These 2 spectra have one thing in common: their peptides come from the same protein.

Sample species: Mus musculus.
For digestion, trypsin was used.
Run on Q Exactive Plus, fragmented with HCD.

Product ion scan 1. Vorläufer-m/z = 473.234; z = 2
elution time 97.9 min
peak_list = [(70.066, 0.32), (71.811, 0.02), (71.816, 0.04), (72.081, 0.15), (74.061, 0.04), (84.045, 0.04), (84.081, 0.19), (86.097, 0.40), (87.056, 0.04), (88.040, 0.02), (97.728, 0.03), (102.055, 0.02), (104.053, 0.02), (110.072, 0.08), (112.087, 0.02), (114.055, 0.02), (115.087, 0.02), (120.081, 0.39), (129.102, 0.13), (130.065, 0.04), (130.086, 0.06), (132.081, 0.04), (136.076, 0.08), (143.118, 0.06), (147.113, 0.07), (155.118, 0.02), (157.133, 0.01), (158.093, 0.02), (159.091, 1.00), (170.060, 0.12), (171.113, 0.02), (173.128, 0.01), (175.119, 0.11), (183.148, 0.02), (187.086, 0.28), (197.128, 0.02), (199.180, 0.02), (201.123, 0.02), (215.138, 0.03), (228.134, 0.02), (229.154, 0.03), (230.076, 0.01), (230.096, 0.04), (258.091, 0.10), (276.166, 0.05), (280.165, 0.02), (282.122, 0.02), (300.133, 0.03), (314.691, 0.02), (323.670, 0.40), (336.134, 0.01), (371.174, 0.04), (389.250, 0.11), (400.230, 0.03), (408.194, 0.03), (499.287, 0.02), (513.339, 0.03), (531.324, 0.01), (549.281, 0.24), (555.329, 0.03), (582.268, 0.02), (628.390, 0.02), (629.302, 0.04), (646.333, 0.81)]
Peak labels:
mz,ion
175.12,y1
276.17,y2
389.25,y3
549.28,y4
646.33,y5
323.67,y5++
114.06,b1
300.13,b2
158.09,y1-NH3
629.30,y5-NH3
408.19,y6-NH3++
282.12,b2-H2O
197.13,internal-IT-H2O
215.14,internal-IT
230.10,internal-PC(+57.02)-CO
258.09,internal-PC(+57.02)
371.17,internal-PC(+57.02)I
70.07,imm P
74.06,imm T
86.10,imm L/I
112.09,imm R-NH3
159.09,imm W
Interpretation: (+42.01)-AWPC(+57.02)ITR
Confidence in the match: near certain, 99%

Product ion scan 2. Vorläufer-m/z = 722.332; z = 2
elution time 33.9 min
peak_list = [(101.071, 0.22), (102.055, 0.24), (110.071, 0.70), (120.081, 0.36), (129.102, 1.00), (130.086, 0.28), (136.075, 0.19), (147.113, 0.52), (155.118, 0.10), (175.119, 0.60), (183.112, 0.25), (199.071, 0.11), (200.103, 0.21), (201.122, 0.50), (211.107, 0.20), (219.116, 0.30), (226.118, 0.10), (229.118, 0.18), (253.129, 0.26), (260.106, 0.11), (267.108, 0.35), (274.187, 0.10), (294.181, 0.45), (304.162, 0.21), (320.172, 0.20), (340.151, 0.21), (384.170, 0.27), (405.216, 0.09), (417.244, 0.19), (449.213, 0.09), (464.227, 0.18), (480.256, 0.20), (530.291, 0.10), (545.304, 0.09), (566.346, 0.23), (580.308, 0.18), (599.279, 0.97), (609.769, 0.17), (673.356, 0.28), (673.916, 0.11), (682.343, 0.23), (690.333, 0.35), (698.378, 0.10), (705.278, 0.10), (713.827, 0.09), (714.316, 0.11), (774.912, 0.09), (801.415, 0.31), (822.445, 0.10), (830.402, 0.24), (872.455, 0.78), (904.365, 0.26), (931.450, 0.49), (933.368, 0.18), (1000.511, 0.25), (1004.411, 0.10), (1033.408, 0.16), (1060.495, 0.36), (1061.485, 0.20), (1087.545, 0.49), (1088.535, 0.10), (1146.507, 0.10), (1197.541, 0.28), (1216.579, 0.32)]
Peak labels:
mz,ion
147.11,y1
294.18,y2
580.31,y5
830.40,y7
931.45,y8
1060.50,y9
1197.54,y10
599.28,y10++
384.17,b3
129.10,y1-H2O
130.09,y1-NH3
405.22,y3-NH3
183.11,b2-CH4SO
320.17,b3-CH4SO
449.21,b4-CH4SO
933.37,b8-H2O
1004.41,b9-H2O
219.12,a2
690.33,precursor-CH4SO++
101.07,imm Q
102.06,imm E
110.07,imm H
120.08,imm F
136.08,imm Y
Interpretation: M(+15.99)VHETSYSAQFK
Confidence in the match: near certain, 99%

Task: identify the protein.
Microtubule-associated protein 6 (Map6, Q7TSJ2).

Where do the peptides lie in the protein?
AWPCITR (2-8), MVHETSYSAQFK (459-470).

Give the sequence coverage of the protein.
Together they cover 19 out of 906 residues (2%).